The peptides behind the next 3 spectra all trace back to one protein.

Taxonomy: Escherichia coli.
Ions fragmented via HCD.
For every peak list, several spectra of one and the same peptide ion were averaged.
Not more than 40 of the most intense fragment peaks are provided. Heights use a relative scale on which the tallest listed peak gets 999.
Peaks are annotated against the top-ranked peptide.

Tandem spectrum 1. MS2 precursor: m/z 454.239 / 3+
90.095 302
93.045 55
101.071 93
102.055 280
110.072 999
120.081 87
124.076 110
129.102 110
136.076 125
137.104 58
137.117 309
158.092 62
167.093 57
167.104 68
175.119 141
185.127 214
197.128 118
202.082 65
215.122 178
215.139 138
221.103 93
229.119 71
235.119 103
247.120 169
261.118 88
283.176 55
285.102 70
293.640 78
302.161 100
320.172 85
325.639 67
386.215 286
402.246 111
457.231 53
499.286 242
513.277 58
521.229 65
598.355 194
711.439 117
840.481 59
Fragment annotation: 185.13: y1+ +R(+10.01), 499.29: y4+ +SNL, 598.36: y5+ +V, 711.44: y6+ +L, 840.48: y7+ +E, 285.10: b2+ +HM(+15.99), 521.23: b4+ +VH, 261.12: b4++, 325.64: b5++ +E, 221.10: b2-CH4SO+, 320.17: b3-CH4SO+, 457.23: b4-CH4SO+, 102.06: immonium E, 110.07: immonium H
What it could be:
* HM(+15.99)VHELVSNLR(+10.01) - very likely

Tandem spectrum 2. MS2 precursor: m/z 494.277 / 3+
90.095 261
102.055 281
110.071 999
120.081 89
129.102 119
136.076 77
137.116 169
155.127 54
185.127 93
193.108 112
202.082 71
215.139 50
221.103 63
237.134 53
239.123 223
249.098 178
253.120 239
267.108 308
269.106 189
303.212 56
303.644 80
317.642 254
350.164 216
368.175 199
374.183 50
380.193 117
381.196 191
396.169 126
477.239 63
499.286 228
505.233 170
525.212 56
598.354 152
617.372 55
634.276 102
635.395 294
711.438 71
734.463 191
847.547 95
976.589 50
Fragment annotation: 155.13: y1+ +K(+8.01), 635.40: y5+, 734.46: y6+ +V, 847.55: y7+ +L, 976.59: y8+ +E, 269.11: b2+ +HM, 368.18: b3+ +V, 505.23: b4+ +H, 253.12: b4++, 634.28: b5+ +E, 317.64: b5++, 374.18: b6++ +L, 137.12: y1-H2O+, 598.35: y10-NH3++, 350.16: b3-H2O+, 477.24: a4+, 202.08: internal-SN, 237.13: internal-VH, 249.10: internal-HE-H2O, 267.11: internal-HE, 380.19: internal-HEL, 102.06: immonium E, 110.07: immonium H
What it could be:
* HMVHELVSNLR(+10.01)K(+8.01) - near certain

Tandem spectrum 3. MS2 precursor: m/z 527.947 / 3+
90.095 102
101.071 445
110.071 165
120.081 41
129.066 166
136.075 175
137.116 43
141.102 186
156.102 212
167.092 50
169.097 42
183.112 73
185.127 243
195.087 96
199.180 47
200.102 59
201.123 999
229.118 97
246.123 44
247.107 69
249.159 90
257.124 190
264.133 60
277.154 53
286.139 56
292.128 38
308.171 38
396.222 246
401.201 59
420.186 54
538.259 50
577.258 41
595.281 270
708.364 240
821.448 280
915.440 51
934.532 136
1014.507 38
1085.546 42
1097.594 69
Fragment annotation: 185.13: y1+ +R(+10.01), 401.20: y3+ +SE, 538.26: y4+ +H, 595.28: y5+ +G, 708.36: y6+ +I, 821.45: y7+ +I, 934.53: y8+ +I, 1097.59: y9+ +Y, 229.12: b2+ +DI, 286.14: b3+ +G, 201.12: a2+, 129.07: internal-GA, 167.09: internal-GH-CO, 195.09: internal-GH, 200.10: internal-AQ, 249.16: internal-YI-CO, 257.12: internal-GAQ, 264.13: internal-QY-CO, 277.15: internal-YI, 292.13: internal-QY, 308.17: internal-IGH, 420.19: internal-GAQY, 101.07: immonium Q, 110.07: immonium H, 136.08: immonium Y
What it could be:
* DIGAQYIIIGHSER(+10.01) - near certain

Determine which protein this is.
Triosephosphate isomerase (tpiA, P0A858).

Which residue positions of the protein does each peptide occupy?
HMVHELVSNLR (17-27), HMVHELVSNLRK (17-28), DIGAQYIIIGHSER (85-98).

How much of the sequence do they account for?
They cover 10% of the protein, 26 of its 255 residues.